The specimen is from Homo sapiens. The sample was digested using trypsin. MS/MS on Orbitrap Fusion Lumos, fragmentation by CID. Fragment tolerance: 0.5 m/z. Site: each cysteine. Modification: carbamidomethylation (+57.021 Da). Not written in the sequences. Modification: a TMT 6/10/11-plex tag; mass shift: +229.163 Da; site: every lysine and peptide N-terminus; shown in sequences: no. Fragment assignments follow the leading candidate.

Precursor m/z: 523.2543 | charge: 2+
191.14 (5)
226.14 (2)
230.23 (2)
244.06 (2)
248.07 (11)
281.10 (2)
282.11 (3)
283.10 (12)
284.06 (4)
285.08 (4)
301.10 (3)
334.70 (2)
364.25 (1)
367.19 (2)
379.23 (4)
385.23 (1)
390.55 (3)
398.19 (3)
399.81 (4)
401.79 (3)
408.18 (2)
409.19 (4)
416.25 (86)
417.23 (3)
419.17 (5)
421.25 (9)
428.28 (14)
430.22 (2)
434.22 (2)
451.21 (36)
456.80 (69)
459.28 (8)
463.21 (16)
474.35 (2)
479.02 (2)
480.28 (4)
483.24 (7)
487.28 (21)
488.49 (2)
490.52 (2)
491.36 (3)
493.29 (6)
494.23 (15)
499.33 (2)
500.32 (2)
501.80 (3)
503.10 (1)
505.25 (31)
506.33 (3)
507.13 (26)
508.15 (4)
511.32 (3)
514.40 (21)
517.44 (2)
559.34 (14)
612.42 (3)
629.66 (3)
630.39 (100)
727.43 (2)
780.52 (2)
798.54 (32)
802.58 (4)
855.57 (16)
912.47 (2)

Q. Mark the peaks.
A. y2 +GD at 191.14, y3 +G at 248.07, y5 +PA at 416.25, y6 +A at 487.28, b3 +EAE at 559.34, b4 +A at 630.39, b5 +P at 727.43, b6 +A at 798.54, b7 +G at 855.57, b8 +G at 912.47, y3-H2O at 230.23, y4-H2O at 301.10, y5-H2O at 398.19, b4-H2O at 612.42, b6-H2O at 780.52, parent-H2O++ at 514.40, y5 isotope at 417.23

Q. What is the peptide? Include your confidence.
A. EAEAPAGGD, probability 99%